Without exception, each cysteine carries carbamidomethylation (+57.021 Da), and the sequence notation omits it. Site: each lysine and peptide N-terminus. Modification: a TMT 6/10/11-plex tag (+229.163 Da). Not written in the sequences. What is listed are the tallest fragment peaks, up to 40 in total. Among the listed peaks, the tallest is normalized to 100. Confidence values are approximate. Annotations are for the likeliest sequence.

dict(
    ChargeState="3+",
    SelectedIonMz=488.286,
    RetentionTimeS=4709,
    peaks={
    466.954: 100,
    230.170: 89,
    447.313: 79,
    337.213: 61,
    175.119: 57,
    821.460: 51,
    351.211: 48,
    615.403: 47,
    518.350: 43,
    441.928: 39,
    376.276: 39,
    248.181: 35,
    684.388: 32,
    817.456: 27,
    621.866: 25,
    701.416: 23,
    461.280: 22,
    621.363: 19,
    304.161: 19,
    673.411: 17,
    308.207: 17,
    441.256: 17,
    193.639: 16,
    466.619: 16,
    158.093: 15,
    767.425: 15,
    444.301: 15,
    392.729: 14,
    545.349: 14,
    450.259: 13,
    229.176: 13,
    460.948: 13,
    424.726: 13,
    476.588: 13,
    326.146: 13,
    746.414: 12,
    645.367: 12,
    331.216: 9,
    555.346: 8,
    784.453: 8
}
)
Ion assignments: 376.276 -> y1+ +K, 447.313 -> y2+ +A, 518.350 -> y3+ +A, 615.403 -> y4+ +P, 308.207 -> y4++, 193.639 -> b1++ +R, 701.416 -> b4+ +VSE, 351.211 -> b4++, 424.726 -> b5++ +M[Oxidation], 555.346 -> b3-NH3+, 684.388 -> b4-NH3+, 784.453 -> b5-CH4SO+, 466.954 -> precursor-CH4SO+++, 230.170 -> intact tag
Best match: RVSEM[Oxidation]PAAK
Probability: 99%
Molecular formula: C57[13C]8H113N15[15N]2O18S | Explained intensity: 49% | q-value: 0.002 | Observed mass: 1461.836 Da | Residues whose order the peaks leave open: V2-E4

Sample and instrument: The origin of the sample is Homo sapiens. Recorded for this sample: material: lung tissue; clinical group: never-smoker lung adenocarcinoma without EGFR or ALK alteration; extract: tryptic peptides, high-pH reversed-phase fraction, global proteome; fraction: 16. The digest was prepared with trypsin. Run on Q Exactive, fragmented with HCD.